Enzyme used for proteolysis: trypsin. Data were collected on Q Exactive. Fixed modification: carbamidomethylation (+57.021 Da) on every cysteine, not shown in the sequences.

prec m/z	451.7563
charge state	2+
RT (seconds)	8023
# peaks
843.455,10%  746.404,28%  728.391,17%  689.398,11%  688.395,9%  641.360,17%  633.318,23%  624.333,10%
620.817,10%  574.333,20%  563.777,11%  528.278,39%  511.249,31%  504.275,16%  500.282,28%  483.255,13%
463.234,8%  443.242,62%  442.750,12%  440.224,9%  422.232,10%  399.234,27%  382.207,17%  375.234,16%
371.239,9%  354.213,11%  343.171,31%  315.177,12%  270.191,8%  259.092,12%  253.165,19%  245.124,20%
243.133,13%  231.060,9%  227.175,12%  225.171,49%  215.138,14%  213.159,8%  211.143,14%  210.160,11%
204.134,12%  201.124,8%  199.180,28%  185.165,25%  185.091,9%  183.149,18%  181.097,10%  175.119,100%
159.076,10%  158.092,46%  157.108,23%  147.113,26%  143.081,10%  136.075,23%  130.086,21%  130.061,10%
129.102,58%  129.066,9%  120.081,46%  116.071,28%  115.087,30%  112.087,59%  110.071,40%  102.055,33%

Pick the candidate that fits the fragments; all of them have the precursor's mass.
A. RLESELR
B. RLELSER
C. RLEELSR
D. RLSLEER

It is C, RLEELSR.

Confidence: confident, 98%
Fragment assignments:
102.055	imm E
112.087	imm R-NH3
157.108	y1-H2O
158.092	y1-NH3
175.119	y1
245.124	y2-NH3
253.165	b2-NH3
270.191	b2
371.239	a3
375.234	y3
382.207	b3-NH3
399.234	b3
442.750	parent-H2O^2
443.242	parent-NH3^2
500.282	a4
504.275	y4
511.249	b4-NH3
528.278	b4
624.333	b5-NH3
633.318	y5
641.360	b5
728.391	b6
746.404	y6